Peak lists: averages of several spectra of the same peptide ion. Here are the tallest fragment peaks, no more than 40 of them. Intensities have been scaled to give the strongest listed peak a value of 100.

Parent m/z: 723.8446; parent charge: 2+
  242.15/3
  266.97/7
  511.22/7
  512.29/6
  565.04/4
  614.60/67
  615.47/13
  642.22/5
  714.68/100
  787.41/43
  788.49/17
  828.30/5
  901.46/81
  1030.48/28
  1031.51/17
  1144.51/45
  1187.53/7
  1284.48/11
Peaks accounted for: 787.41 is y7 | 901.46 is y8 +N | 1030.48 is y9 +E | 1144.51 is y10 +N | 1187.53 is b11 | 242.15 is y2-H2O | 642.22 is b6-H2O | 828.30 is b8-NH3 | 714.68 is p-H2O^2+ | 788.49 is y7 isotope | 1031.51 is y9 isotope
Assignment: NSTNENANNDLLK [good]
PTMs: none
Calculated monoisotopic mass: 1445.6746 Da
Share of listed intensity explained: 75%
Cleavages seen: 5 of 12

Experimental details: Taxonomy: Plasmodium falciparum. Fragmentation was carried out by CID. Expect fragment mass errors of up to 0.5 m/z.